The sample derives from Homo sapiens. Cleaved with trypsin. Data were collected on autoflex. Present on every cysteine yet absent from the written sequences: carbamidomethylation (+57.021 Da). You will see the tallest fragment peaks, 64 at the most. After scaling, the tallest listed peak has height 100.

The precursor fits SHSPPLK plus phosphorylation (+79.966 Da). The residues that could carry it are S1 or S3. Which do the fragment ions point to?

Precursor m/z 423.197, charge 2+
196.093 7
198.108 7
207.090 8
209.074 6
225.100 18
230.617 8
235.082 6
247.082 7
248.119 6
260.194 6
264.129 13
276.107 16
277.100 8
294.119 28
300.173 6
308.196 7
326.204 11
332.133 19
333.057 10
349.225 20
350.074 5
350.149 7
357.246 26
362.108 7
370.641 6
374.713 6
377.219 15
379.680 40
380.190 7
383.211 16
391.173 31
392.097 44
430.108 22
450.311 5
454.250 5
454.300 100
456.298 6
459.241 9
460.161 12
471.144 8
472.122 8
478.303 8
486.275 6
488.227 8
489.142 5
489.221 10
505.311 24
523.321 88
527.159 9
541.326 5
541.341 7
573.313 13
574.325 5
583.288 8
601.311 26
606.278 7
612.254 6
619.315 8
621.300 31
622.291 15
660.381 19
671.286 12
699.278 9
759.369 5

The modified residue is S3: SHS[Phospho]PPLK. S3 fits b2 at 225.100, y6^2 at 379.680 and y5 at 621.300; the alternative, S1, fails to.

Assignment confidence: 98%
Peak annotations:
196.093: b4-H3PO4^2
207.090: b2-H2O
225.100: b2
260.194: y2
294.119: b3-H3PO4
308.196: int. PPL
350.149: b6^2
357.246: y3
362.108: int. S[Phospho]PP
379.680: y6^2
391.173: b4-H3PO4
392.097: b3
454.300: y4
471.144: b4-H2O
488.227: b5-H3PO4
489.142: b4
523.321: y5-H3PO4
601.311: b6-H3PO4
621.300: y5
660.381: y6-H3PO4
671.286: a6
699.278: b6